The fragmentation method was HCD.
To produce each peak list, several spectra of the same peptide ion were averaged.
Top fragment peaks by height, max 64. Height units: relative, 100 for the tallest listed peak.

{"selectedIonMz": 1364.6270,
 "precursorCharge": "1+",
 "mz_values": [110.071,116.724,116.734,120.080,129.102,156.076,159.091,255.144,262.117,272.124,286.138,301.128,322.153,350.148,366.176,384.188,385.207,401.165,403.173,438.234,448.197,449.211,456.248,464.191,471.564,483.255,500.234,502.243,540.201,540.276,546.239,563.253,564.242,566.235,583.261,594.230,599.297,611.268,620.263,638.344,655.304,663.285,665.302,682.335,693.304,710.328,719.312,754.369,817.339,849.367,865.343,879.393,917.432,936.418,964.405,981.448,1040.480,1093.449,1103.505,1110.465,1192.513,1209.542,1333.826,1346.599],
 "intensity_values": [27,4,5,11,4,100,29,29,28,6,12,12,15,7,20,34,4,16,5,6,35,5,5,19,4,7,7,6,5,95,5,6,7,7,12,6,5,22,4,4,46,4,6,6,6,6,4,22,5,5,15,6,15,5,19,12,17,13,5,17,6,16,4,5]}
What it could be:
1. FNWYVDGVEVH (0.98)
Modifications: none
Molecular formula: C65H85N15O18
Monoisotopic mass: 1363.6197 Da
Explained intensity: 76%
Assignments: 156.076 is y1, 255.144 is y2, 384.188 is y3, 483.255 is y4, 540.276 is y5, 655.304 is y6, 754.369 is y7, 917.432 is y8, 1103.505 is y9, 262.117 is b2, 448.197 is b3, 710.328 is b5, 981.448 is b8, 1209.542 is b10, 366.176 is y3-18, 693.304 is b5-17, 865.343 is b7-17, 1093.449 is b9-17, 682.335 is a5, 1346.599 is precursor-18, 272.124 is int VDG, 286.138 is int GVE, 301.128 is int NW, 322.153 is int WY-28, 350.148 is int WY, 385.207 is int GVEV, 401.165 is int DGVE, 449.211 is int WYV, 464.191 is int NWY, 563.253 is int NWYV, 564.242 is int WYVD, 110.071 is imm H, 120.080 is imm F, 159.091 is imm W